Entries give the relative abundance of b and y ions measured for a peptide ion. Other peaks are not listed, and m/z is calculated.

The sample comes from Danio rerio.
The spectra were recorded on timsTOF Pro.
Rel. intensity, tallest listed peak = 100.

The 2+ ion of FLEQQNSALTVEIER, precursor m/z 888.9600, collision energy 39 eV
261.160 (100) <b2>
304.162 (81) <y2>
390.202 (51) <b3>
417.246 (67) <y3>
518.261 (47) <b4>
546.288 (98) <y4>
645.357 (75) <y5>
646.320 (83) <b5>
746.404 (43) <y6>
760.362 (69) <b6>
847.394 (47) <b7>
859.488 (42) <y7>
918.432 (11) <b8>
930.525 (59) <y8>
1017.557 (46) <y9>
1031.516 (69) <b9>
1131.600 (22) <y10>
1231.632 (51) <b11>
1259.659 (11) <y11>
1387.718 (16) <y12>

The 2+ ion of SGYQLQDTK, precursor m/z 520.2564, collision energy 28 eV
248.160 (21) <y2>
308.124 (8) <b3>
363.187 (31) <y3>
436.183 (14) <b4>
491.246 (64) <y4>
549.267 (32) <b5>
604.330 (100) <y5>
677.325 (8) <b6>
732.389 (52) <y6>
792.352 (5) <b7>
895.452 (15) <y7>
952.473 (4) <y8>

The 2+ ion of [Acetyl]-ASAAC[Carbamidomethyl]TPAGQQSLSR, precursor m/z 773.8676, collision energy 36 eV
262.151 (24) <y2>
272.124 (76) <b3>
343.161 (43) <b4>
375.235 (7) <y3>
462.267 (29) <y4>
503.192 (21) <b5>
590.326 (13) <y5>
604.240 (25) <b6>
701.292 (10) <b7>
718.384 (18) <y6>
775.406 (47) <y7>
829.351 (11) <b9>
846.443 (32) <y8>
943.496 (100) <y9>
1044.543 (20) <y10>
1085.468 (6) <b11>
1204.574 (19) <y11>
1275.611 (4) <y12>

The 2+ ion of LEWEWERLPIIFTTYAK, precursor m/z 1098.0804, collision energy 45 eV
381.213 (65) <y3>
482.261 (58) <y4>
558.256 (42) <b4>
583.309 (100) <y5>
730.377 (48) <y6>
744.335 (24) <b5>
843.461 (45) <y7>
873.378 (55) <b6>
956.545 (49) <y8>
1029.479 (22) <b7>
1053.598 (43) <y9>
1142.563 (88) <b8>
1465.784 (63) <b11>

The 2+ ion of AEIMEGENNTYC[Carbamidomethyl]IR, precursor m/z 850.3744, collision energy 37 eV
288.203 (100) <y2>
314.171 (51) <b3>
445.212 (57) <b4>
448.234 (100) <y3>
574.254 (98) <b5>
611.297 (43) <y4>
631.276 (84) <b6>
712.345 (78) <y5>
760.318 (24) <b7>
826.388 (88) <y6>
874.361 (39) <b8>
940.431 (47) <y7>
988.404 (24) <b9>
1069.473 (20) <y8>
1126.495 (39) <y9>
1255.537 (43) <y10>

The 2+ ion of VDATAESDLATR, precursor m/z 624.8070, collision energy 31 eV
215.103 (23) <b2>
276.167 (27) <y2>
286.140 (50) <b3>
347.204 (17) <y3>
387.187 (36) <b4>
458.225 (31) <b5>
460.288 (60) <y4>
575.315 (100) <y5>
587.267 (9) <b6>
662.347 (97) <y6>
674.299 (19) <b7>
791.389 (63) <y7>
862.427 (25) <y8>
902.410 (10) <b9>
963.474 (29) <y9>
973.447 (12) <b10>
1034.511 (23) <y10>
1149.538 (4) <y11>

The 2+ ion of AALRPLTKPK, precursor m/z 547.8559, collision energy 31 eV
244.166 (77) <y2>
256.166 (13) <b3>
372.261 (33) <y3>
412.267 (73) <b4>
473.308 (40) <y4>
509.319 (20) <b5>
622.404 (38) <b6>
683.445 (53) <y6>
723.451 (39) <b7>
851.546 (100) <b8>
952.630 (20) <y8>

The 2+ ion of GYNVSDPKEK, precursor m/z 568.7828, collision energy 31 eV
276.155 (10) <y2>
335.135 (16) <b3>
404.250 (27) <y3>
434.203 (7) <b4>
501.303 (100) <y4>
616.330 (10) <y5>
703.362 (40) <y6>
802.430 (15) <y7>
916.473 (27) <y8>
990.453 (43) <b9>

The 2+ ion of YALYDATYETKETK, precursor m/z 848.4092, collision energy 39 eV
235.108 (72) <b2>
248.160 (36) <y2>
348.192 (100) <b3>
377.203 (36) <y3>
505.298 (29) <y4>
511.255 (18) <b4>
606.346 (58) <y5>
626.282 (27) <b5>
697.319 (26) <b6>
735.388 (31) <y6>
798.367 (17) <b7>
898.452 (11) <y7>
999.499 (12) <y8>
1070.536 (11) <y9>
1185.563 (11) <y10>
1319.615 (13) <b11>
1348.627 (13) <y11>
1461.711 (5) <y12>